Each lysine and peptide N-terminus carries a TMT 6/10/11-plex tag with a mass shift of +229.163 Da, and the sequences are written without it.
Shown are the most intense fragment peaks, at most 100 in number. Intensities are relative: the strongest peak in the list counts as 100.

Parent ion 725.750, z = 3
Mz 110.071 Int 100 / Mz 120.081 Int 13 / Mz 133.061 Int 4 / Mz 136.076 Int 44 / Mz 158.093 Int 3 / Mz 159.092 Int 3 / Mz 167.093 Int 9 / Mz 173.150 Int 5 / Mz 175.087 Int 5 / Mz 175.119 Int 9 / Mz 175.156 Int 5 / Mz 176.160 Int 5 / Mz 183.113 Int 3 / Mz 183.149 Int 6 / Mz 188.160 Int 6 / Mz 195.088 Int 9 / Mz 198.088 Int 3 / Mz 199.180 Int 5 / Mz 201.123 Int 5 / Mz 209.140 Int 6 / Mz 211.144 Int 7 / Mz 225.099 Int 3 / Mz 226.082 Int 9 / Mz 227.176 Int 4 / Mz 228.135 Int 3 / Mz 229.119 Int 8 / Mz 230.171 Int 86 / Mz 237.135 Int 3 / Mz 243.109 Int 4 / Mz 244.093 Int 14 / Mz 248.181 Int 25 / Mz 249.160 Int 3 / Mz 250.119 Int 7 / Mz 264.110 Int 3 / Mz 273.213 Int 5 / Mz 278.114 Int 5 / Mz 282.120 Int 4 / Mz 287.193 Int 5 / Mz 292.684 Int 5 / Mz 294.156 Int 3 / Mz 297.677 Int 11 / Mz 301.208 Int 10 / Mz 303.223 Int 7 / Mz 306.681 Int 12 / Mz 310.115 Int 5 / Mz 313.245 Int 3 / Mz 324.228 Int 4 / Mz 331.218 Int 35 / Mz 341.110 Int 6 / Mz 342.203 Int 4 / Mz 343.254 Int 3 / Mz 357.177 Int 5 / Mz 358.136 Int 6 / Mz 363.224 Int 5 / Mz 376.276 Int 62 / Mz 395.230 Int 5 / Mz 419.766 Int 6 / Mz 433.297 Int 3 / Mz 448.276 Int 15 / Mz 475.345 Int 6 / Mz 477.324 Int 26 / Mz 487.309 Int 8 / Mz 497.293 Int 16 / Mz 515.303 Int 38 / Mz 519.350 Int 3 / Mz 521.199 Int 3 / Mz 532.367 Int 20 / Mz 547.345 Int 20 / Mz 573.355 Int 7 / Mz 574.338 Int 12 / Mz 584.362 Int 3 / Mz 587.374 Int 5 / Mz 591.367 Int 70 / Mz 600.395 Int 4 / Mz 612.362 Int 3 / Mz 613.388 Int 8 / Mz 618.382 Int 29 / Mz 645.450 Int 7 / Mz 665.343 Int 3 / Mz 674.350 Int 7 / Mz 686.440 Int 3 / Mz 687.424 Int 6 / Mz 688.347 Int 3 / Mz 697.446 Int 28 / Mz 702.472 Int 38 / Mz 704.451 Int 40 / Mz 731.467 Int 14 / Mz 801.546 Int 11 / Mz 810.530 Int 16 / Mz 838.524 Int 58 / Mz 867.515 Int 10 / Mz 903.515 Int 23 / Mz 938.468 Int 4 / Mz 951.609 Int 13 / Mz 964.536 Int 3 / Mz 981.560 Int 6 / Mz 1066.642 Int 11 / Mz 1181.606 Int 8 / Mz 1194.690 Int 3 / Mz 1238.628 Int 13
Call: TPSPLILDQNYINTK (99%)
Monoisotopic mass: 2174.2353 Da; Matched intensity: 48%; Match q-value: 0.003; Protein's organism: Homo sapiens; Observed mass: 2174.228 Da
Peak labels: y1 (376.276), y2 (477.324), y3 (591.367), y4 (704.451), y5 (867.515), y6 (981.560), b1 (331.218), b3 (515.303), b4 (612.362), b6 (838.524), b7 (951.609), b8 (1066.642), b9 (1194.690), y3-H2O (573.355), y3-NH3 (574.338), y4-H2O (686.440), y4-NH3 (687.424), y6-NH3 (964.536), b3-H2O (497.293), a1 (303.223), a3 (487.309), a4 (584.362), a6 (810.530), int. PLI (324.228), int. ILD (342.203), int. LDQ (357.177), int. DQN (358.136), int. PSPL (395.230), int. DQNY (521.199), imm. Y (136.076), intact tag (230.171)

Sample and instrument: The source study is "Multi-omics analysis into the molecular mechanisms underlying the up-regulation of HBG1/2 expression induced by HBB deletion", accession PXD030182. The sample under study is from Homo sapiens. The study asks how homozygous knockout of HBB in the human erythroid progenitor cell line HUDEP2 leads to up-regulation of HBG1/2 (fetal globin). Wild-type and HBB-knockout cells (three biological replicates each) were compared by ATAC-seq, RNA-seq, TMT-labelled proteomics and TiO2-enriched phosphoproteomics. Sample details: strain: HUDEP2; material: cells; mixed conditions: wild type and HBB knockout. enzyme=trypsin. Instrument and fragmentation method: LTQ Orbitrap, HCD.